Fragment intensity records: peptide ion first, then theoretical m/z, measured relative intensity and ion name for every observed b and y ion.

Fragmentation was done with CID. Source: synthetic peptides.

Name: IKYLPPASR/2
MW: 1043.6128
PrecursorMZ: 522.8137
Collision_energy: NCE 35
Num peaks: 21
175.119 12 y1
242.186 24 b2
262.151 8 y2
264.150 1 y5(2+)
308.197 1 b5(2+)
333.188 1 y3
392.242 1 b7(2+)
402.224 1 y7(2+)
405.250 21 b3
430.241 6 y4
435.758 37 b8(2+)
466.272 23 y8(2+)
518.334 8 b4
527.294 6 y5
615.386 3 b5
640.378 25 y6
712.439 1 b6
783.476 3 b7
803.441 100 y7
870.508 10 b8
931.536 1 y8

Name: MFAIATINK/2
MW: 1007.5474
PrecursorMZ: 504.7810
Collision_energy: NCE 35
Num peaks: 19
147.113 1 y1
238.147 1 y4(2+)
261.156 3 y2
279.116 30 b2
330.208 1 y6(2+)
350.153 29 b3
365.727 1 y7(2+)
374.240 4 y3
439.261 2 y8(2+)
463.237 17 b4
475.287 16 y4
534.274 8 b5
546.325 49 y5
635.322 3 b6
659.409 28 y6
730.446 100 y7
748.406 2 b7
862.449 1 b8
877.514 14 y8

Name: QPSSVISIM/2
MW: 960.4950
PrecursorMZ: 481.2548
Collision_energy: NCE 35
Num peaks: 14
150.058 68 y1
226.119 1 b2
263.142 38 y2
313.151 6 b3
350.174 17 y3
400.183 2 b4
463.258 34 y4
562.327 1 y5
612.335 3 b6
649.359 1 y6
699.367 28 b7
736.391 1 y7
812.451 100 b8
833.444 7 y8

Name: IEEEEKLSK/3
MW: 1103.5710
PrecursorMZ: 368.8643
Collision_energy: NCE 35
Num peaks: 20
147.113 1 y1
174.118 1 y3(2+)
234.145 2 y2
238.166 1 y4(2+)
243.134 15 b2
302.687 15 y5(2+)
347.229 4 y3
372.177 1 b3
431.729 49 y7(2+)
436.224 1 b7(2+)
475.324 2 y4
479.740 1 b8(2+)
496.251 100 y8(2+)
501.219 9 b4
604.366 2 y5
630.262 1 b5
733.409 1 y6
758.357 1 b6
871.441 1 b7
958.473 1 b8

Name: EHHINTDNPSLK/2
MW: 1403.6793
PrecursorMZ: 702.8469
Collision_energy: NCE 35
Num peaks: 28
260.197 4 y2
267.109 34 b2
337.179 2 y6(2+)
347.229 9 y3
404.168 22 b3
424.188 5 b7(2+)
444.282 18 y4
444.725 18 y8(2+)
481.210 9 b8(2+)
501.267 6 y9(2+)
517.252 20 b4
558.325 53 y5
569.796 100 y10(2+)
573.252 17 b10(2+)
629.794 13 b11(2+)
631.295 27 b5
638.326 84 y11(2+)
673.352 11 y6
732.342 2 b6
774.399 20 y7
847.369 25 b7
888.442 82 y8
961.412 19 b8
1001.526 51 y9
1058.465 2 b9
1138.585 99 y10
1145.497 4 b10
1258.581 11 b11

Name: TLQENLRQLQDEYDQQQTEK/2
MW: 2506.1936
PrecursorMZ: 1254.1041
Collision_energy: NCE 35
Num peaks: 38
377.203 3 y3
505.262 6 y4
586.283 1 b5
612.838 2 b10(2+)
633.320 9 y5
642.273 2 y10(2+)
670.352 1 b11(2+)
706.302 1 y11(2+)
761.379 44 y6
762.844 8 y12(2+)
816.405 1 b13(2+)
826.874 2 y13(2+)
855.468 14 b7
876.406 13 y7
904.924 2 y14(2+)
961.466 4 y15(2+)
983.527 13 b8
1001.977 5 b16(2+)
1018.488 12 y16(2+)
1039.469 19 y8
1096.611 32 b9
1116.530 1 b18(2+)
1147.038 10 y18(2+)
1168.512 62 y9
1181.051 4 b19(2+)
1203.580 1 y19(2+)
1224.670 52 b10
1283.539 15 y10
1339.696 100 b11
1411.597 5 y11
1468.739 27 b12
1524.681 7 y12
1631.802 34 b13
1652.740 4 y13
1746.829 98 b14
1808.841 5 y14
1874.888 20 b15
1921.925 1 y15

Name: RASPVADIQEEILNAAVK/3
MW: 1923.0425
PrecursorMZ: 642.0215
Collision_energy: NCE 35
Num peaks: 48
228.146 2 b2
246.181 17 y2
256.153 1 b5(2+)
291.672 1 b6(2+)
308.195 1 y6(2+)
315.178 3 b3
317.218 10 y3
349.185 5 b7(2+)
364.737 2 y7(2+)
388.255 15 y4
405.727 24 b8(2+)
412.230 1 b4
429.258 2 y8(2+)
469.756 8 b9(2+)
493.779 6 y9(2+)
502.298 67 y5
511.299 13 b5
534.278 42 b10(2+)
557.809 10 y10(2+)
582.336 11 b6
598.799 73 b11(2+)
614.351 9 y11(2+)
615.382 67 y6
655.341 58 b12(2+)
671.864 1 y12(2+)
697.363 43 b7
707.383 2 y13(2+)
711.883 63 b13(2+)
728.466 29 y7
768.904 17 b14(2+)
804.423 35 b15(2+)
805.443 15 y15(2+)
810.447 28 b8
839.942 100 b16(2+)
857.509 29 y8
884.478 2 y17(2+)
889.476 89 b17(2+)
938.505 14 b9
986.552 25 y9
1067.548 3 b10
1114.610 11 y10
1196.591 6 b11
1227.694 1 y11
1309.675 1 b12
1342.721 1 y12
1413.758 1 y13
1422.759 1 b13
1512.827 1 y14